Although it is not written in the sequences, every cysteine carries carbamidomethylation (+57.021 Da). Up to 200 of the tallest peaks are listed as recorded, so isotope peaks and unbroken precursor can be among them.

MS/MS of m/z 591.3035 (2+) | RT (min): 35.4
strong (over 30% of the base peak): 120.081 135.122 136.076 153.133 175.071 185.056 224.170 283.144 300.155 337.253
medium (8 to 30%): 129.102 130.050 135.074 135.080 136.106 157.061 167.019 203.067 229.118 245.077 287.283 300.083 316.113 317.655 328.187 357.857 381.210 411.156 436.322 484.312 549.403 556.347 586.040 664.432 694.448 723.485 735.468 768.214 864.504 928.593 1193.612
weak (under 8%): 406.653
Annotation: 153.13 [y(1) +K[Label:13C(6)]], 224.17 [y(2) +A], 337.25 [y(3) +L], 436.32 [y(4) +V], 549.40 [y(5) +L], 664.43 [y(6) +D], 735.47 [y(7) +A], 864.50 [y(8) +E], 203.07 [b(2) +DS], 135.12 [y(1)-H2O], 136.11 [y(1)-NH3], 185.06 [b(2)-H2O], 300.08 [b(3)-H2O], 175.07 [a(2)], 229.12 [int DL], 245.08 [int DE], 300.16 [int ADL], 316.11 [int DEA], 328.19 [int DLV]
Candidate: DSDEADLVLAK[Label:13C(6)]
Reliability: 0.99
Competing matches: nothing close
Modifications: a heavy SILAC label on K11 | Error: +0.5 ppm | Share of listed intensity explained: 58% | Protein's organism: Mus musculus | Residues whose order the peaks leave open: D1-S2

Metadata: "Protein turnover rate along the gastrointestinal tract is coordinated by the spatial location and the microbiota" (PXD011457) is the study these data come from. Biological source: Mus musculus. Conditions of this sample: treatment: germ-free. Digest: trypsin. Which fragmentation method? HCD.